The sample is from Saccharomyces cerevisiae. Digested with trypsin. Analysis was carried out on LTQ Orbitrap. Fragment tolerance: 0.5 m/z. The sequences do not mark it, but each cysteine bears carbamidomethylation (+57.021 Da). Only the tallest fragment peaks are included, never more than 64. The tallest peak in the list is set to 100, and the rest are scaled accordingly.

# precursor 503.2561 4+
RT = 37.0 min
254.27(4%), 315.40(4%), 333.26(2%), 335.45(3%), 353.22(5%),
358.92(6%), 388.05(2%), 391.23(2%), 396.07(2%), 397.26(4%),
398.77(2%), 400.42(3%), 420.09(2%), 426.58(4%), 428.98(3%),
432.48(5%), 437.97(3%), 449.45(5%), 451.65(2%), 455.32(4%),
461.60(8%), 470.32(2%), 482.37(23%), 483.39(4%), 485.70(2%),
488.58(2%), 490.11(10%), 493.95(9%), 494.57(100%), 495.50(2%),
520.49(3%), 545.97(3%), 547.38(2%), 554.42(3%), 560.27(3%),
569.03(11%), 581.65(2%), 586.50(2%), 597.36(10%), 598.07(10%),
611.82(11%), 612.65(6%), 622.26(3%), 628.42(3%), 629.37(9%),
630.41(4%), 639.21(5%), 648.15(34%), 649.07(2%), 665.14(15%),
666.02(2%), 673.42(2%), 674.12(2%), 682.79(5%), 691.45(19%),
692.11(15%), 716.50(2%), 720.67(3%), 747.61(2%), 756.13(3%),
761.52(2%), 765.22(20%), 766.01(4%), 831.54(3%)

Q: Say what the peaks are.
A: b2 (254.27), b3 (353.22), b4 (482.37), b4+i (483.39), y9^2 (569.03), y10^2 (597.36), b5 (629.37), b5+i (630.41), y11^2 (648.15), y12^2 (691.45), y13^2 (765.22), y6 (831.54)

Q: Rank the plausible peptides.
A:
#1 RPVEFSTGPHAPYTHWK, probability 0.99

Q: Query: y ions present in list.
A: y6, y9, y10, y11, y12 and y13.